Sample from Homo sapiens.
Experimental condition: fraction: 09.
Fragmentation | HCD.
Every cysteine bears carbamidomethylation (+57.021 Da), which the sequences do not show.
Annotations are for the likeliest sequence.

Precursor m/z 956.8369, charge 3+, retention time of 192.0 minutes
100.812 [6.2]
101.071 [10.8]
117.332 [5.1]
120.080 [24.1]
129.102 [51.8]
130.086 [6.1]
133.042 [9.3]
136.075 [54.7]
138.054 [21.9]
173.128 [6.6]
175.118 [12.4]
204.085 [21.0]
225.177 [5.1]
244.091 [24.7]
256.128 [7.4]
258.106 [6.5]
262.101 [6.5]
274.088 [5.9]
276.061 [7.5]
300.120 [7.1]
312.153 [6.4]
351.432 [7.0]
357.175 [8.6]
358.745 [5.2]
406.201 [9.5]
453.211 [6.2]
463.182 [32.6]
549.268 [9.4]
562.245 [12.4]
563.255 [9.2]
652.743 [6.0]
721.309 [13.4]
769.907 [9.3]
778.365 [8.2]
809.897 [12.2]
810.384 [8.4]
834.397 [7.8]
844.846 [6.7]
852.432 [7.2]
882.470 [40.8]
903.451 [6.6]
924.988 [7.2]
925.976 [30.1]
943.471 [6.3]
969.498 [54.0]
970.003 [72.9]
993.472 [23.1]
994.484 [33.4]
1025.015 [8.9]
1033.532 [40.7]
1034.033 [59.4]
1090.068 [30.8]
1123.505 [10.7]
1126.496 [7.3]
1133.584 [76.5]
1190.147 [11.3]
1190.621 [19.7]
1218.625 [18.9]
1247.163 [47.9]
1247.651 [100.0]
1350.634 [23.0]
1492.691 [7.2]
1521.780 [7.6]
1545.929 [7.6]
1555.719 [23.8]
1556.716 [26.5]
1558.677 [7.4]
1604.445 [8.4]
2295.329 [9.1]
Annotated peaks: 175.118 is y1 +R, 769.907 is y13++, 882.470 is y15++ +PQ, 925.976 is y16++ +S, 969.498 is y17++ +S, 1033.532 is y18++ +Q, 1090.068 is y19++ +L, 1133.584 is y20++ +S, 1190.147 is y21++ +L, 1247.163 is y23++ +GG, 262.101 is b3 +SSS, 1555.719 is b16, 1218.625 is b24++, 1521.780 is y13-NH3, 1025.015 is y18-NH3++, 244.091 is b3-H2O, 357.175 is b4-H2O, 101.071 is imm Q, 970.003 is y17++ iso1, 1034.033 is y18++ iso1, 1556.716 is b16 iso1
Peptide candidates: {"SSSIGGLSLQSSPQPESLRPVNLTQER as its M+1 isotope": 0.90}
PTMs: none
Bond coverage: 13 of 26
Neutral mass: 2867.489 Da (M+1 peak)